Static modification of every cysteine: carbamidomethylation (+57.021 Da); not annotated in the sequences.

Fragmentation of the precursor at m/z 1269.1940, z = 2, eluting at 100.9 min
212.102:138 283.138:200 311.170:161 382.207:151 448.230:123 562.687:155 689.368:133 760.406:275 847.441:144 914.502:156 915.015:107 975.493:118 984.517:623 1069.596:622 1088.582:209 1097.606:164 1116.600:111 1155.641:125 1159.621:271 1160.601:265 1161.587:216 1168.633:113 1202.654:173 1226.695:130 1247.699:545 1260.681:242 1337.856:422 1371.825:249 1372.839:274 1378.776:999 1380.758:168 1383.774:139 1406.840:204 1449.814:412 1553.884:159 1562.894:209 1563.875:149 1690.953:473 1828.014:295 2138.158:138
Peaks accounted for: [(984.52, "y12"), (1097.61, "y13"), (1168.63, "y14"), (1378.78, "y16"), (1449.81, "y17"), (1562.89, "y18"), (1690.95, "y20"), (1828.01, "y21"), (914.50, "y21^2"), (2138.16, "y24"), (1069.60, "y24^2"), (847.44, "b8"), (975.49, "b10"), (1088.58, "b11"), (1159.62, "b12"), (1553.88, "b16"), (283.14, "b3-H2O"), (382.21, "b4-H2O"), (1260.68, "p-NH3^2"), (212.10, "internal-PN"), (311.17, "internal-VPN"), (448.23, "internal-PNVH")]
Sequence: (carb)-GLSVPNVHGALAPLAIPSAAAAAAAAGR
Assignment confidence: 90%
Mods: carbamylation on the N-terminus | Chemical formula: C111H185N35O33 | Error: -5.5 ppm | Matched intensity: 61% | Protein: Polypyrimidine tract-binding protein 1 (PTBP1, P26599) | Precursor neutral mass: 2536.373 Da

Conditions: Sample: Homo sapiens. Conditions of this sample: strain: NB4; material: cells; medium: RPMI-1640; method: label-free nanoLC-MS/MS, Q Exactive, Top10 HCD. The experiment used HCD for fragmentation.